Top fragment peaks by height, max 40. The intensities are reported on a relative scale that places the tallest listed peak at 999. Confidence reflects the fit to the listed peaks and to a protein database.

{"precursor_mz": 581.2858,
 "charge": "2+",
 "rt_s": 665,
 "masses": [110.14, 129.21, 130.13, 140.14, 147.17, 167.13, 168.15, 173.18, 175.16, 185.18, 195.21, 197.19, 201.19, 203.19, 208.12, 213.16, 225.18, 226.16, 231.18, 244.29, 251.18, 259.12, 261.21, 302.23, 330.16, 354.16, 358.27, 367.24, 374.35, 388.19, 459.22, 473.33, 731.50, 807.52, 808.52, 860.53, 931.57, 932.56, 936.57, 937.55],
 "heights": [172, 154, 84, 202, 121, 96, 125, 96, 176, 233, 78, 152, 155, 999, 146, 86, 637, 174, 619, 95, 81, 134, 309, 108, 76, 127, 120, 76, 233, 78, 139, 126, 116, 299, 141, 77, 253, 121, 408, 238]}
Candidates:
* TEAEEEVLNK | secure, 99%
Modifications: none
Molecular formula: C48H80N12O21
Precursor mass error: +0.8 ppm
Share of listed intensity explained: 43%
Observed mass: 1160.557 Da
Peptide ends: one end was not made by the enzyme
Peak assignments:
| m/z | ion |
|---|---|
| 129.21 | y1-H2O |
| 147.17 | y1 |
| 203.19 | a2 |
| 213.16 | b2-H2O |
| 231.18 | b2 |
| 244.29 | y2-NH3 |
| 261.21 | y2 |
| 302.23 | b3 |
| 374.35 | y3 |
| 473.33 | y4 |
| 731.50 | y6 |
| 860.53 | y7 |
| 931.57 | y8 |
| 932.56 | y8 13C |

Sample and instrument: Species of origin: Apis mellifera. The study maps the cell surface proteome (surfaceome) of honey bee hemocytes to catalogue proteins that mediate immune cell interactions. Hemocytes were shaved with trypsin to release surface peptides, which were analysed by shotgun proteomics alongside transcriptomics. The protease here was trypsin. Acquisition: HCD on Orbitrap Exploris 240. Low-resolution MS/MS; allow 0.5 m/z on fragment masses.